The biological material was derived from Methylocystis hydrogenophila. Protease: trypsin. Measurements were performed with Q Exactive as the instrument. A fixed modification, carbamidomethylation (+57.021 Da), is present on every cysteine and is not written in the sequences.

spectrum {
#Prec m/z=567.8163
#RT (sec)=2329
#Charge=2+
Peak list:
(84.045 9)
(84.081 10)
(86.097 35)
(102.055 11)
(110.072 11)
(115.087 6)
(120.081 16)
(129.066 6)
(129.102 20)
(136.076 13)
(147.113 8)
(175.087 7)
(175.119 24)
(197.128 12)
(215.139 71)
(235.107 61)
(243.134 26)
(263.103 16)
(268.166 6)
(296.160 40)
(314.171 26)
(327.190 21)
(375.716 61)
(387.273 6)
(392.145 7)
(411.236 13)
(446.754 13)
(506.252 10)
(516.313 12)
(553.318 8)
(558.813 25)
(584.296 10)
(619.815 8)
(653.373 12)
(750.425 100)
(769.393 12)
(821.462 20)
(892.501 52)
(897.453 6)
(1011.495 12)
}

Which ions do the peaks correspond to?
y1 175.12; y3 387.27; y4 516.31; y5 653.37; y5++ 327.19; y6 750.43; y6++ 375.72; y7 821.46; y7++ 411.24; y8 892.50; y8++ 446.75; b2 243.13; b3 314.17; b3-H2O 296.16; a1 102.06; a2 215.14; prec-H2O++ 558.81; imm. E-H2O 84.05; imm. L/I 86.10; imm. H 110.07

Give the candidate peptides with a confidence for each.
EIAAPHELVR, probability 0.99

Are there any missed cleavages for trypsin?
None were missed.

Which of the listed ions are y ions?
y1, y3, y4, y5, y6, y7 and y8.

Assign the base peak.
The ion at m/z 750.425 is y6, corresponding to the last 6 residues (PHELVR), charge 1+.

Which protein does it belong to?
Tryptophanase (tnaA, A0A9W6GXB3, Methylocystis echinoides), residues 395 to 404 (shared; other genes: 2).